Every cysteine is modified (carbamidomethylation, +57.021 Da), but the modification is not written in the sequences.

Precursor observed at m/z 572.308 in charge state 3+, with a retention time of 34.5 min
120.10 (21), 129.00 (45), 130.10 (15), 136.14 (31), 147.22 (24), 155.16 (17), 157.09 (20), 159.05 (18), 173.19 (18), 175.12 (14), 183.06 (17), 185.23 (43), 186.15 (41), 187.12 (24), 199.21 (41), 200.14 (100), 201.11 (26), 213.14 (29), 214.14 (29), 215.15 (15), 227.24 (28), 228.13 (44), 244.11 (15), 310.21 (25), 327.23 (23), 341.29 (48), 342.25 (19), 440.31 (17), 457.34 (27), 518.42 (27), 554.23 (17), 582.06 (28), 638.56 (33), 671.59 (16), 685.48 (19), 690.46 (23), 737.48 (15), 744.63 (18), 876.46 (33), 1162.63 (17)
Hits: {"NIVILGTQWGDEGKGK": "high"}
Calculated mass: 1713.9050 Da; Explained intensity: 40%; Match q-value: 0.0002; Protein match: Adenylosuccinate synthetase (purA, P57629); Location: 4-19
Annotation:
200.14: a2
228.13: b2
876.46: y8
638.56: y12(2+)
582.06: y11(2+)
518.42: y5
310.21: b3-NH3
147.22: y1
690.46: y7
327.23: b3
744.63: y14(2+)
159.05: immonium W
1162.63: y11
440.31: b4

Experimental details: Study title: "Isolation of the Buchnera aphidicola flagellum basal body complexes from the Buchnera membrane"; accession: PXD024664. The biological source of the sample is Buchnera aphidicola str. APS (Acyrthosiphon pisum). Conditions of this sample: strain: APS (symbiont of Acyrthosiphon pisum); material: Buchnera cells isolated from pea aphids; host: Acyrthosiphon pisum line LSR1, 4th instar. Digested with trypsin. What were the spectra measured on? Orbitrap Fusion. Low-resolution MS/MS; allow 0.5 m/z on fragment masses.